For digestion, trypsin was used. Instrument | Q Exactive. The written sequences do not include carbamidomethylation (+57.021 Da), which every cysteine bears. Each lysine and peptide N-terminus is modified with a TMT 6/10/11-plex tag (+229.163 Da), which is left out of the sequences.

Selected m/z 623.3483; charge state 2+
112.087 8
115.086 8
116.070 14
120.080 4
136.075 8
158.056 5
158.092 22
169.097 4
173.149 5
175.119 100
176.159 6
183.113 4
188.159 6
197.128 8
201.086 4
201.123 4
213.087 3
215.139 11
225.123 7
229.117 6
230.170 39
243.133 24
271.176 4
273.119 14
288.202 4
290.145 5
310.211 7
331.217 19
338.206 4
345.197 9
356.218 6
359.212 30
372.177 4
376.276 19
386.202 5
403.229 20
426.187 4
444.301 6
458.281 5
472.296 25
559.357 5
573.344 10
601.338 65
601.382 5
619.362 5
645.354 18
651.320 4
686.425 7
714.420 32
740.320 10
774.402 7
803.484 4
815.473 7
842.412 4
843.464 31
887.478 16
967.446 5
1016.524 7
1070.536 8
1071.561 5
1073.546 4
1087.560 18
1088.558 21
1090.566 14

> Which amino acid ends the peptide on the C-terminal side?
Arginine, written R.

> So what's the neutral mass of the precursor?
That works out to 1244.682 Da: (m/z − 1.00728) × 2.

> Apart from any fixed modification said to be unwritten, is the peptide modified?
Modifications to report: none.

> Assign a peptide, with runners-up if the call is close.
1) ELELELDR | 99%

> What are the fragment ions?
* 175.12 = y1
* 601.34 = b3
* 230.17 = tag ion
* 714.42 = b4
* 843.46 = b5
* 359.21 = b1
* 472.30 = b2
* 243.13 = internal-LE
* 158.09 = y1-NH3
* 403.23 = y3
* 331.22 = a1
* 645.35 = y5
* 887.48 = y7
* 273.12 = y2-NH3
* 215.14 = internal-LE-CO
* 573.34 = a3
* 112.09 = R-NH3 immonium
* 225.12 = internal-LE-H2O
* 815.47 = a5
* 774.40 = y6
* 686.43 = a4
* 444.30 = a2
* 356.22 = internal-LEL
* 229.12 = internal-LD
* 386.20 = y3-NH3
* 290.15 = y2
* 201.12 = internal-LD-CO
* 372.18 = internal-ELE
* 338.21 = internal-LEL-H2O

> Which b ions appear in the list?
b1, b2, b3, b4 and b5.

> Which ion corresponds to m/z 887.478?
m/z 887.478 is y7: the last 7 residues (LELELDR), charge 1+.